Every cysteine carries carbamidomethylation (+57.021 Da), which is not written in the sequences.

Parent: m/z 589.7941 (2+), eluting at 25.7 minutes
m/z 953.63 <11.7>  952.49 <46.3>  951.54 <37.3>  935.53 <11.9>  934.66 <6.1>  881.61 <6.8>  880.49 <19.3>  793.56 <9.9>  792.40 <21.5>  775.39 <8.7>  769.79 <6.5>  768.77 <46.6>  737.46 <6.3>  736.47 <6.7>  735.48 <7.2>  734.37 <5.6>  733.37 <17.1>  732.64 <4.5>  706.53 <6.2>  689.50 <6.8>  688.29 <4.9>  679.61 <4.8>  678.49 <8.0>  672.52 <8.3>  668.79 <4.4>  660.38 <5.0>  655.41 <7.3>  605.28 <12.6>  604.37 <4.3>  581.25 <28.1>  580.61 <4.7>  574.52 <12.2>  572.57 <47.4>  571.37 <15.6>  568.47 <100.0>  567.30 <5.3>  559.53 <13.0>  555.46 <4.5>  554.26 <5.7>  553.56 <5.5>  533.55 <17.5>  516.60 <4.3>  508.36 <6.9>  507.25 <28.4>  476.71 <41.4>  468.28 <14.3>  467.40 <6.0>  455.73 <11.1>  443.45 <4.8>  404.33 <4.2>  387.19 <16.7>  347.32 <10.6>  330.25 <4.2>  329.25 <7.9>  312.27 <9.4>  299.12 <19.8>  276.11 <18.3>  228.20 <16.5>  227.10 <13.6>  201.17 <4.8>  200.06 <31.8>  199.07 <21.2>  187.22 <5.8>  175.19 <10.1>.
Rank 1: ILCNK(carb)CATR
Posterior probability: 0.90
PTMs: carbamylation on K5
Chemical formula: C46H83N17O15S2
Monoisotopic mass: 1177.5696 Da
Bonds covered: 6 of 8
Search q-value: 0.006
Residues whose order the peaks leave open: N4-K5
Annotated peaks: {"175.19": "y1", "199.07": "a2", "227.10": "b2", "276.11": "y2", "329.25": "y3-H2O", "347.32": "y3", "387.19": "b3", "476.71": "y7++", "507.25": "y4", "508.36": "y4 M+1", "655.41": "b5-NH3", "660.38": "y5-H2O", "775.39": "y6-NH3", "792.40": "y6", "793.56": "y6 M+1", "952.49": "y7", "953.63": "y7 M+1"}

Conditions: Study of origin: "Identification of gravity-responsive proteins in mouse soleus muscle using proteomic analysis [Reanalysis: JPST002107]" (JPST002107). Source species: Mus musculus. The sample: strain: C57BL/6J; material: soleus muscle; treatment: spaceflight. Digestion of the proteins employed trypsin. The experiment used LTQ Orbitrap Elite as its mass spectrometer. The fragment scans are low resolution (about ±0.5 m/z).